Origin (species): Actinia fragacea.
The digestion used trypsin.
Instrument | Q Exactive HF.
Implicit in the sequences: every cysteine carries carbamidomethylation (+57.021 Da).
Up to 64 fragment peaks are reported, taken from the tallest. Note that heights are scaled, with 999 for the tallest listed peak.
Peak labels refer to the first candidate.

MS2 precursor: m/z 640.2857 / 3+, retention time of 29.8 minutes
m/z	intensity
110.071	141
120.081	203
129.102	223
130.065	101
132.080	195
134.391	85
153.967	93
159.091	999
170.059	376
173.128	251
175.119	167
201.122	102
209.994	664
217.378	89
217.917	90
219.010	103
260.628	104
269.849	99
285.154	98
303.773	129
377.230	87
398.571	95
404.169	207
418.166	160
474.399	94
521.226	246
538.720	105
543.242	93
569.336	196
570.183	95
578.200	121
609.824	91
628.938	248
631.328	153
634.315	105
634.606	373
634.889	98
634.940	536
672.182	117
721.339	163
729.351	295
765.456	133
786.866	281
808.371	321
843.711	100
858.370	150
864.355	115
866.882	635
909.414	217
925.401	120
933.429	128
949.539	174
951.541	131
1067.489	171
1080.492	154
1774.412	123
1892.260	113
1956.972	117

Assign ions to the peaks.
- 110.071: H immonium
- 159.091: W immonium
- 173.128: internal SI-CO
- 175.119: y1
- 201.122: internal SI
- 418.166: b6-NH3++
- 521.226: y3
- 634.315: y4
- 634.606: precursor-NH3+++
- 634.940: precursor-NH3+++ iso1
- 721.339: y5
- 729.351: y12++
- 786.866: y13++
- 808.371: y6
- 858.370: y14-NH3++
- 864.355: b14-NH3++
- 866.882: y14++
- 909.414: y7
- 1067.489: y9

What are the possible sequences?
- WCDRPHGTTSSICWR 0.99

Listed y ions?
y1, y3, y4, y5, y6, y7, y9, y12, y13 and y14.

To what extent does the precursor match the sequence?
Calculated m/z 640.2860 implies an error of -0.5 ppm.

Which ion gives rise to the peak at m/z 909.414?
m/z 909.414 is y7: the last 7 residues (TSSICWR), charge 1+.